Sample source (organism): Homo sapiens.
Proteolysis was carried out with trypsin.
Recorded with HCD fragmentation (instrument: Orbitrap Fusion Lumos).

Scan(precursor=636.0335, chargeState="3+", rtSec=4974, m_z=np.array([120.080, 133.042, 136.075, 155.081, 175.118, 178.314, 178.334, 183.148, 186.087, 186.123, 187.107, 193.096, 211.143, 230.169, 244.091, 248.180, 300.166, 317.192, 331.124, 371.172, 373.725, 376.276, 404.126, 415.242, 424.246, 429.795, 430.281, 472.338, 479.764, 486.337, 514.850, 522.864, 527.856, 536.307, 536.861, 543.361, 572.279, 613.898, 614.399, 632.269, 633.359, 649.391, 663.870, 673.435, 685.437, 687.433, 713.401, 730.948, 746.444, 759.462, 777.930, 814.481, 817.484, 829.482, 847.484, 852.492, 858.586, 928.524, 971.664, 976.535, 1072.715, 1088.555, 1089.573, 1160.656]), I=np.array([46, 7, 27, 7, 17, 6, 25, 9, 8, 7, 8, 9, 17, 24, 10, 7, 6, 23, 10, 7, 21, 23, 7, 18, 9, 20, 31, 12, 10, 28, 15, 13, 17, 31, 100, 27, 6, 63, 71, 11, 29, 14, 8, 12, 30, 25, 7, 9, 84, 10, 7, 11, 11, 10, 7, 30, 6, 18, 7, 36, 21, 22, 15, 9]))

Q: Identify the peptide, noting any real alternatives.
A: {"[TMT6plex]-GAQFLTELAPLC[Carbamidomethyl]K[TMT6plex]": "99%"}

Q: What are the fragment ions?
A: [(120.08, "Imm-F"), (133.04, "Imm-C(cam)"), (230.17, "intact tag"), (373.73, "y4^2+"), (376.28, "y1"), (536.31, "y2"), (633.36, "b4"), (649.39, "y3"), (746.44, "b5"), (817.48, "y5"), (829.48, "b6-H2O"), (847.48, "b6"), (976.54, "b7"), (1160.66, "b9")]

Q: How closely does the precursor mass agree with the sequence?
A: The calculated m/z comes out at 636.0339, for an error of -0.7 ppm.

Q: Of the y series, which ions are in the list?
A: y1, y2, y3, y4 and y5.

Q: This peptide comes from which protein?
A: Protein Abitram (ABITRAM, Q9NX38), residues 88 to 100.

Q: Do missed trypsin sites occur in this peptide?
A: Missed sites: 0.